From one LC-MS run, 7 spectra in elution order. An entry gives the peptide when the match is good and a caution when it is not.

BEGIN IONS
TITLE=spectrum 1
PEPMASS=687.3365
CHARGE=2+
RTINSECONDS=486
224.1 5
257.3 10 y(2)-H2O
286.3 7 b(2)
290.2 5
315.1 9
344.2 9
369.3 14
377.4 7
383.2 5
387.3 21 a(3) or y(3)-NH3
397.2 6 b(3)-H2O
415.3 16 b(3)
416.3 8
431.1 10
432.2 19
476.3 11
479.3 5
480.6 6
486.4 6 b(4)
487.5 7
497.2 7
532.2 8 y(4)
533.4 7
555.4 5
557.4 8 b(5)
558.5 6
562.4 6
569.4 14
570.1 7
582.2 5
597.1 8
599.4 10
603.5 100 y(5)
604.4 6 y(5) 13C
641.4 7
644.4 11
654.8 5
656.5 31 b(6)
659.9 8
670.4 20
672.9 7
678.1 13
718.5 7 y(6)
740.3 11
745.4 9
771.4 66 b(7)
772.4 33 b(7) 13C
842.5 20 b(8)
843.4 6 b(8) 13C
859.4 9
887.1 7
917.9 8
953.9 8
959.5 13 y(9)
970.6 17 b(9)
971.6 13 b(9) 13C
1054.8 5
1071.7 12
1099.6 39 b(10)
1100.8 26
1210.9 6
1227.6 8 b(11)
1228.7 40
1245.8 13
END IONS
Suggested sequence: REEAAVDAQQ(deam)QK (75%); alternatively REEAAVDAQ(deam)QQK (15%); alternatively REEAAVDAQQQ(deam)K (5%)
Positional isomers that this scan does not fully resolve.
Source protein: Plectin (Plec, P30427)
Taxon: Rattus norvegicus

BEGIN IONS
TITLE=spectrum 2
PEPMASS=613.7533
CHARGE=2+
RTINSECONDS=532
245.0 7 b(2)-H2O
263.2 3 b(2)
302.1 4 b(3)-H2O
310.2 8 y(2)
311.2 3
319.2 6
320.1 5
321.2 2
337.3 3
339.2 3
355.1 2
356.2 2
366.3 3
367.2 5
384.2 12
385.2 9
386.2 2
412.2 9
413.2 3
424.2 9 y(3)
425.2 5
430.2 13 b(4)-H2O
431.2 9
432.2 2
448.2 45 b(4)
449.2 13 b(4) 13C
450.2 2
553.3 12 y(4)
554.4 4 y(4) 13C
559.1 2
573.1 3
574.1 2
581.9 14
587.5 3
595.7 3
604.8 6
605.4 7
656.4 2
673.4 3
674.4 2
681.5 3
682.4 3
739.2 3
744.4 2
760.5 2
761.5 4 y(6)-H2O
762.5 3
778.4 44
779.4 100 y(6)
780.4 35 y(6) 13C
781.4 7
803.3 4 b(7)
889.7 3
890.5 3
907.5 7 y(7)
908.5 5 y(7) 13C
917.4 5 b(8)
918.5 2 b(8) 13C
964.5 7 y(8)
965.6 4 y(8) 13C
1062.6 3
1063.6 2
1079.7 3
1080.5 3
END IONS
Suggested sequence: M(ox)N(deam)GQPQ(deam)ENYK (85%); alternatively M(ox)N(deam)GQ(deam)PQENYK (10%)
Positional isomers that this scan does not fully resolve.
Theoretical neutral mass: 1225.4921 Da
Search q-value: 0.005
Stretches of unproven order: M1-N2, P5-Q6, Y9-K10

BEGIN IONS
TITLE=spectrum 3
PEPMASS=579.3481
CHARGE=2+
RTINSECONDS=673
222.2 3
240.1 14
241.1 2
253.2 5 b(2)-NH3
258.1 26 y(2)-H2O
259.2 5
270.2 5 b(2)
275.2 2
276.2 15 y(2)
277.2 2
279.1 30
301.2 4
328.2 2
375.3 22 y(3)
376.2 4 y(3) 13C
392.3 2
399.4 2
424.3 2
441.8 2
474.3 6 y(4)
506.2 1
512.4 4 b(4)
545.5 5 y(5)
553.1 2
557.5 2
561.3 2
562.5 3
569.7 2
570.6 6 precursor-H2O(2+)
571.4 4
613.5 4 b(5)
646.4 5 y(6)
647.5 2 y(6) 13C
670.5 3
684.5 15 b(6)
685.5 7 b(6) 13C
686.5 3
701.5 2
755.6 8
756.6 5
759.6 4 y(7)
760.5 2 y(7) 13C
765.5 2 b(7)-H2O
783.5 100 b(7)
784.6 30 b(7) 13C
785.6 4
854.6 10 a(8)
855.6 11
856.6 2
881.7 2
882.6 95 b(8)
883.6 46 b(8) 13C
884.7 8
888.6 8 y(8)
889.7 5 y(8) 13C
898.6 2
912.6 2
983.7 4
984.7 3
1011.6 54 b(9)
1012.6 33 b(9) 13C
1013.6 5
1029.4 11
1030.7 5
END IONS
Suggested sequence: IRELTAVVQ(deam)K (99%)
Theoretical neutral mass: 1156.6816 Da
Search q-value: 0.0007
Stretches of unproven order: I1-R2

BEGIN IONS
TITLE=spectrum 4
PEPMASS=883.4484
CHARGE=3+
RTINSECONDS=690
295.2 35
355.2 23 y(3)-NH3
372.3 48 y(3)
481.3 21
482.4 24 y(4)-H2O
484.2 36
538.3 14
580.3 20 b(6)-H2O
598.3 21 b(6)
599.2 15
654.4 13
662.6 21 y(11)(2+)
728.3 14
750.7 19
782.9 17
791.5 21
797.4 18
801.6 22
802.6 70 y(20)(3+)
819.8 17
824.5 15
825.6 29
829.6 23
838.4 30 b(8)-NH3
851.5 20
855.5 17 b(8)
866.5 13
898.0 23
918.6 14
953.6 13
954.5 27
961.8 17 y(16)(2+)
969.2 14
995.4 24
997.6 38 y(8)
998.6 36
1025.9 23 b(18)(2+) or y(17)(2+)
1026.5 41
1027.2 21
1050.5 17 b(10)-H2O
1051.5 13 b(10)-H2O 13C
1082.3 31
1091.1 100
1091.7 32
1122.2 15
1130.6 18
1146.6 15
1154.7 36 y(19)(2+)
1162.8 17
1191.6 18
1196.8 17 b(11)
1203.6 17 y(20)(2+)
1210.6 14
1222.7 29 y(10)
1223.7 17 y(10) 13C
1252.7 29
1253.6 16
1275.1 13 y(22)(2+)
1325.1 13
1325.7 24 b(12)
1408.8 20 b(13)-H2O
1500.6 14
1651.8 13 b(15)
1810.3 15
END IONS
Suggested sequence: VGSPQEEQNVQETPKPW(ox)VVQPQK (70%); alternatively none of these (30%)

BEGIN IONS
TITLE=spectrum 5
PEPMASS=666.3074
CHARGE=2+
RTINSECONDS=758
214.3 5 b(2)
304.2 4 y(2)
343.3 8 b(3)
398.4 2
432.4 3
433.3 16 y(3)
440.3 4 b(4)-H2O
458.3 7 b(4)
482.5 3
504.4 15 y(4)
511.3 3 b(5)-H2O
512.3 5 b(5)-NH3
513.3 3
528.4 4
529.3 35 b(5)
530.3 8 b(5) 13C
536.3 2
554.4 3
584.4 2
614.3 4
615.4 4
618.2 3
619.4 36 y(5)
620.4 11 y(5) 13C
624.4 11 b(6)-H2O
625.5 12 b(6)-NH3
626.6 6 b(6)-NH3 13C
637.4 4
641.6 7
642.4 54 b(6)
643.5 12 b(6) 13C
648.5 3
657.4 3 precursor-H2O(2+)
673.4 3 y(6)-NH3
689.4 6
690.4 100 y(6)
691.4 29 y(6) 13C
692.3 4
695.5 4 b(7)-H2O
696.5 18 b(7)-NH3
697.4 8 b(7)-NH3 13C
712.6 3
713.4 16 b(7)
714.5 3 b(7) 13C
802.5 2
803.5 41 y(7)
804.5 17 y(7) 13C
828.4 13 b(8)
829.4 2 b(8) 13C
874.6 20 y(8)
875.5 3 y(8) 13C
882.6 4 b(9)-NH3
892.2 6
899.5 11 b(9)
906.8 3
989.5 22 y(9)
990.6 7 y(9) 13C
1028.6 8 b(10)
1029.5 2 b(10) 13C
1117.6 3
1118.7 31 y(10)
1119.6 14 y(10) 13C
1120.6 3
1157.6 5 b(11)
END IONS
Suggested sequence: NVQ(deam)DAIADAEQ(deam)R (90%); alternatively N(deam)VQDAIADAEQ(deam)R (5%)
Positional isomers that this scan does not fully resolve.
Theoretical neutral mass: 1330.6001 Da
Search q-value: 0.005
Source protein: Keratin, type II cytoskeletal 2 epidermal (KRT2, P35908)
Taxon: Homo sapiens
Stretches of unproven order: N1-V2

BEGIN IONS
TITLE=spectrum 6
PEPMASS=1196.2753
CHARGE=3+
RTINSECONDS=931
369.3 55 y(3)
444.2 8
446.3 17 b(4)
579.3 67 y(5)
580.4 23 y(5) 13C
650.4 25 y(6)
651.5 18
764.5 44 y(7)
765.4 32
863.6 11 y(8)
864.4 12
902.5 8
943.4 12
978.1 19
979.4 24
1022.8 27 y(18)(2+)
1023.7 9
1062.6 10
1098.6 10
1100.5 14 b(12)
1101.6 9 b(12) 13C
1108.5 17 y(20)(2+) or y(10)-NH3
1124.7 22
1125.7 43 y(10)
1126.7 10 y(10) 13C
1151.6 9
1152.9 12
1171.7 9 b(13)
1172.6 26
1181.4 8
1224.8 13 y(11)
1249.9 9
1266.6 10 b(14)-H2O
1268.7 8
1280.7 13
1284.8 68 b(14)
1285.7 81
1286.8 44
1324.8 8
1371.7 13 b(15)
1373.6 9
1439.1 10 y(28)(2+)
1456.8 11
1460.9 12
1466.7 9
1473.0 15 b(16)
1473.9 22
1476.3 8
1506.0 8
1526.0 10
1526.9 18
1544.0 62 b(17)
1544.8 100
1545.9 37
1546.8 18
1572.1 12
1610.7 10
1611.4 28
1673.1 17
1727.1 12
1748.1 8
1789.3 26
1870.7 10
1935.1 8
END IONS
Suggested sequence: GFQLPPASGSSAAISTAPFQAM(ox)QTVFN(deam)VNAPLPPR (35%); alternatively GFQLPPASGSSAAISTAPFQAM(ox)QTVFNVN(deam)APLPPR (30%); alternatively GFQLPPASGSSAAISTAPFQAM(ox)QTVFNVNAPLPPR picked at isotope +1 (20%); alternatively GFQLPPASGSSAAISTAPFQAM(ox)Q(deam)TVFNVNAPLPPR (5%)
Source protein: Caprin family member 2 (Caprin2, A0ABK0M449)
Taxon: Rattus norvegicus

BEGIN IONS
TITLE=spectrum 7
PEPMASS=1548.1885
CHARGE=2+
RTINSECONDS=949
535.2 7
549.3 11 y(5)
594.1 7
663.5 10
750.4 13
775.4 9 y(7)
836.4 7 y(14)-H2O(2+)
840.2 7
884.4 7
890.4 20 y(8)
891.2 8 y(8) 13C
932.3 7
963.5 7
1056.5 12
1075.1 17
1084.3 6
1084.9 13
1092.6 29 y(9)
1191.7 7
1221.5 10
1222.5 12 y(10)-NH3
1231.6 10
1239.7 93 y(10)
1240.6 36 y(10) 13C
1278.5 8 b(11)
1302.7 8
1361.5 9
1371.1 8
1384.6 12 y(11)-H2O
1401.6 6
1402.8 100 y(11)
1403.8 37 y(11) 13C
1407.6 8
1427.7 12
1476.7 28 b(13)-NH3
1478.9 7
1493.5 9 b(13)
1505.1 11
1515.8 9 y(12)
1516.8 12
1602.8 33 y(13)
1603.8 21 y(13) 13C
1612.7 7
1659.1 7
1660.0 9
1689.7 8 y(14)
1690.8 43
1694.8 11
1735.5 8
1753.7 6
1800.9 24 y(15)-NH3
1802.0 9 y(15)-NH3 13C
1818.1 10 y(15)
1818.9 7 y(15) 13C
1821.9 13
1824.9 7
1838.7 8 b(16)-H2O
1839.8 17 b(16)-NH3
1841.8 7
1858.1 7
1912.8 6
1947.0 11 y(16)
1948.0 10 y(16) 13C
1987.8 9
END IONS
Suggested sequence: NESLSVEDQM(ox)EQSSLYFW(ox)DLLEGSEK (40%); alternatively none of these (60%)

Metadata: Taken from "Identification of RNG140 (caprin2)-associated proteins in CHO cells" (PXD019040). Sample species: Rattus norvegicus. The study looks for proteins that associate with the RNA-binding protein RNG140 (caprin2), which is involved in translational regulation. CHO cells stably expressing GFP or RNG140-GFP were immunoprecipitated with anti-GFP, and the co-precipitated proteins were identified by mass spectrometry. Anti-GFP agarose immunoprecipitation from cell lysates, PBS washes, SDS-PAGE with Coomassie staining, excision of gel slices, in-gel trypsin digestion, LC-MS/MS on an LTQ Orbitrap Elite. Experimental condition: strain: CHO; material: cells; genotype: stable expression of RNG140-GFP; treatment: anti-GFP immunoprecipitation; extract: immunoprecipitate, in-gel trypsin digest. Protease used: trypsin. Data acquired on LTQ Orbitrap Elite. Expect fragment mass errors of up to 0.5 m/z.